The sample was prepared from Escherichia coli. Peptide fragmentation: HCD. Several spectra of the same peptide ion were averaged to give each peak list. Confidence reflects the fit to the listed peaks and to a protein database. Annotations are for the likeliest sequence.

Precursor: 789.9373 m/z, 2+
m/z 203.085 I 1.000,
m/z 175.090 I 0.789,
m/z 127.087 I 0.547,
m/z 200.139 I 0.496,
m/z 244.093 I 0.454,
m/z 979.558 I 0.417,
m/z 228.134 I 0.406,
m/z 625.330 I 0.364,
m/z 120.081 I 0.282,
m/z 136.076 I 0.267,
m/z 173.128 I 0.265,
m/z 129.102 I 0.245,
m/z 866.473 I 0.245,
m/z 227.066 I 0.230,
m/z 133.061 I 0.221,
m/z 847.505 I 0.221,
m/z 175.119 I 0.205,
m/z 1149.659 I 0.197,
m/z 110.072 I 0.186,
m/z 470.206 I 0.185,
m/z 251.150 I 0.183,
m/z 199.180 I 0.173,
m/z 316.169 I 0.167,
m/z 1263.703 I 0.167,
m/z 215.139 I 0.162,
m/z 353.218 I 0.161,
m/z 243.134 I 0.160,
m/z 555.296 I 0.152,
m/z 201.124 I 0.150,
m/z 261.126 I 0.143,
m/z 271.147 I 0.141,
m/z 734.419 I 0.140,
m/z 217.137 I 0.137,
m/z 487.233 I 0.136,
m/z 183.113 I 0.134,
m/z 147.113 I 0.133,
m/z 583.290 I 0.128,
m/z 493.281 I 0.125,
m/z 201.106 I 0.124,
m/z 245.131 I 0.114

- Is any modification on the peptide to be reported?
  None to report.

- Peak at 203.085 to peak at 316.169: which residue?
  The gap equals 113.084 and corresponds to leucine or isoleucine (L/I), which has a residue mass of 113.084.

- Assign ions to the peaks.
  133.061: y1 +N, 625.330: y5, 866.473: y7 +LQ, 979.558: y8 +L, 1149.659: y10 +GI, 1263.703: y11 +N, 203.085: b2 +AM, 316.169: b3 +L, 487.233: b5 +NG, 244.093: y2-H2O, 470.206: b5-NH3, 583.290: b6-NH3, 175.090: a2, 200.139: int(LN-CO), 215.139: int(LE-CO), 217.137: int(ML-CO), 228.134: int(LN), 243.134: int(LE), 245.131: int(ML), 251.150: int(HL), 493.281: int(HLLE), 110.072: imm(H)

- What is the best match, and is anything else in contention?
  {"AMLNGILLQHLLEN": 0.99}

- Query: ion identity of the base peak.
  The peak at m/z 203.085 belongs to b2, i.e. the first 2 residues (AM), charge 1+.

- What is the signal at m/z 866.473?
  The identity of the m/z 866.473 peak is y7: the last 7 residues (LQHLLEN), charge 1+.

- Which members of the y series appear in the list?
  y1, y5, y7, y8, y10 and y11.